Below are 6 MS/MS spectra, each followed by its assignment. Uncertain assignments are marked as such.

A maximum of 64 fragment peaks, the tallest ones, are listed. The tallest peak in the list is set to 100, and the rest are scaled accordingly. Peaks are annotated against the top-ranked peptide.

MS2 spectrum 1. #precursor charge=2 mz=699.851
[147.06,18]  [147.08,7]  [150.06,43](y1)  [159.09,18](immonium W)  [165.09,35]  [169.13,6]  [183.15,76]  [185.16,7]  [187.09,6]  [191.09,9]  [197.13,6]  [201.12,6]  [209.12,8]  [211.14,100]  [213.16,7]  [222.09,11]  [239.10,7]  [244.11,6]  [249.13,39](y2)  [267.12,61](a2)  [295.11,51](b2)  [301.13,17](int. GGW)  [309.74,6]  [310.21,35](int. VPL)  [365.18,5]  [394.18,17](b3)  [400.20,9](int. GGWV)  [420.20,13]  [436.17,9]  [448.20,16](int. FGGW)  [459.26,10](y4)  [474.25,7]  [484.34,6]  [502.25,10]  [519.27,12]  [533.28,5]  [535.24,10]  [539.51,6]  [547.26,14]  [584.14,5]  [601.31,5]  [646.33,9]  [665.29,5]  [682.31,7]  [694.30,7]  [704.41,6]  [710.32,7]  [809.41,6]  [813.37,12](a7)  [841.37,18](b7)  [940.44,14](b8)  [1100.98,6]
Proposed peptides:
1) MYVFGGWVPLVM	firm
Modifications: none | Bond coverage: 6 of 11 | From protein: Host cell factor 1 (HCFC1, P51610) | Peptide ends: one end was not made by the enzyme | Stretches of unproven order: M1-Y2, F4-W7, P9-L10

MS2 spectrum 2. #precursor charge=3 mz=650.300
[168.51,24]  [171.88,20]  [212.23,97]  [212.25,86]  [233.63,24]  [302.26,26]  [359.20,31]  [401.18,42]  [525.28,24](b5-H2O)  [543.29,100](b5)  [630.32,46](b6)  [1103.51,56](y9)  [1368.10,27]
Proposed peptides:
1) SLIDNSSEIEDEDQILE	speculative
2) QSLGHGQHGSGSGQSPSPSR picked at isotope +1	speculative
The fragments do not clearly separate these candidates.

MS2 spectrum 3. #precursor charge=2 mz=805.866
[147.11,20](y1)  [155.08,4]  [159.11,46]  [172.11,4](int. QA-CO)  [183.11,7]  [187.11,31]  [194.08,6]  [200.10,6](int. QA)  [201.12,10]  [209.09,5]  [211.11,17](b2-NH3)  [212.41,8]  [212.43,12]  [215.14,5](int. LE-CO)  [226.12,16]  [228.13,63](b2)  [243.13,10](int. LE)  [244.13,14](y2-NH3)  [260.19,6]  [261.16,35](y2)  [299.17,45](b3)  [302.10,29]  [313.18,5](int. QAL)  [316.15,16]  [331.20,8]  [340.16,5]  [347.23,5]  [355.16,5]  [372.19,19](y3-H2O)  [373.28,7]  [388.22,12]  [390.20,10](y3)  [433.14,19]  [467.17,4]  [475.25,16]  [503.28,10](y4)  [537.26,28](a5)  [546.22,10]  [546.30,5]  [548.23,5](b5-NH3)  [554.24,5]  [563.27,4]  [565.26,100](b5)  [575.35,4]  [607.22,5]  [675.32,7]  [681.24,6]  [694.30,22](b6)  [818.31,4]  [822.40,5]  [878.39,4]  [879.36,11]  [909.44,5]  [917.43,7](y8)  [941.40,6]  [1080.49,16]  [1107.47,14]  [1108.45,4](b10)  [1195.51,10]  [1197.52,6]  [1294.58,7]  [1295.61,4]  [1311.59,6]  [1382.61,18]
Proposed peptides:
1) VQALEEANNDLENK with an aluminium ion in place of three protons (+23.958 Da) (unlocalised)	good
From protein: Keratin, type I cytoskeletal 9 (KRT9, P35527)

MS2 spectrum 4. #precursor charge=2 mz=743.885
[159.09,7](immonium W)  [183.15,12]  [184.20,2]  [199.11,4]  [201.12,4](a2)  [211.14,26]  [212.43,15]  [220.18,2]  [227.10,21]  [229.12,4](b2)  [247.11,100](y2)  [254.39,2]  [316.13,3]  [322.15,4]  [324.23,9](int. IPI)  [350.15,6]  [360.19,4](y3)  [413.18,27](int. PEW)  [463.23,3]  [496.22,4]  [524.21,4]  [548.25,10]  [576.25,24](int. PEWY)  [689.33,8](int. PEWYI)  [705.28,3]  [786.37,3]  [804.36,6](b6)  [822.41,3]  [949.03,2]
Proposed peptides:
1) VEPEWYIPIIPM	fair

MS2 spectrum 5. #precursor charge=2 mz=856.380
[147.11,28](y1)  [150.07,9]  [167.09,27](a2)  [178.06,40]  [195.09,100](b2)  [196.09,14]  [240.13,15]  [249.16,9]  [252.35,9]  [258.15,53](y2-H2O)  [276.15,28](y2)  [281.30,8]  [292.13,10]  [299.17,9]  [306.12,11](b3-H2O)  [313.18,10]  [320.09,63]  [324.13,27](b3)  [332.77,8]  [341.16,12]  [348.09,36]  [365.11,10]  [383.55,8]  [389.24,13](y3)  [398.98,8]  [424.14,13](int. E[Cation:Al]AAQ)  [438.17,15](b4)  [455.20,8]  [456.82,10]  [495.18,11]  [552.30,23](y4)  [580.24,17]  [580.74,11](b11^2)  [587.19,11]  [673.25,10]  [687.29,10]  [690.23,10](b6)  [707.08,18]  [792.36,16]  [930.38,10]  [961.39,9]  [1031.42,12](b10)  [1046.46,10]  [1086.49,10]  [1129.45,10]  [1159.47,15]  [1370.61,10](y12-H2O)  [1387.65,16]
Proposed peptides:
1) GHENVEAAQAEYIEK and an aluminium ion in place of three protons (+23.958 Da), position not fixed by the fragments	good
From protein: Propionyl-CoA carboxylase beta chain, mitochondrial (PCCB, P05166)

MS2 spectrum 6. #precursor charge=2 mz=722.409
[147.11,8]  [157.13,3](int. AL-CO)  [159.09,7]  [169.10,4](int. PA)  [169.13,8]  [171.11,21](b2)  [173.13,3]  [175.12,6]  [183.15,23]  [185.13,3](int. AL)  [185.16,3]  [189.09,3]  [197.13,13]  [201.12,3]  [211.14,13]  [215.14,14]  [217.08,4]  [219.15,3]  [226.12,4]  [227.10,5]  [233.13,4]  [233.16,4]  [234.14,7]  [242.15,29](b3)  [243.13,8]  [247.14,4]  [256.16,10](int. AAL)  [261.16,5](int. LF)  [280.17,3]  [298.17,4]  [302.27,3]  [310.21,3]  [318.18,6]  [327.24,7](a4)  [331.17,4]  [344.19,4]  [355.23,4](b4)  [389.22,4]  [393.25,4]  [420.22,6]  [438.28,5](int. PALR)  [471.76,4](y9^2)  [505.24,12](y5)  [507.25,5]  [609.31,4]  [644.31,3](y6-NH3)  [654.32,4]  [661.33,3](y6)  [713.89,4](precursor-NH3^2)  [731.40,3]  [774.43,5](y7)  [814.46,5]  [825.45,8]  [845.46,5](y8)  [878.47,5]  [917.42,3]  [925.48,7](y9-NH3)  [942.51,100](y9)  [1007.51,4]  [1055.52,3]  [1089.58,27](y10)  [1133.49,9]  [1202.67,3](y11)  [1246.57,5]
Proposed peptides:
1) VAALFPALRPGGFQ	firm
Modifications: none | Bond coverage: 8 of 13 | From protein: Sequestosome-1 (SQSTM1, Q13501) | Peptide ends: one end was not made by the enzyme | Stretches of unproven order: V1-A2, P10-Q14

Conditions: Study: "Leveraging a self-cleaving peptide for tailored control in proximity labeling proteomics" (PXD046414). Taxonomy: Homo sapiens. Protease for the digest: trypsin. Instrument used: Q Exactive HF. Charge deconvolution was applied to those fragments whose charge was readable.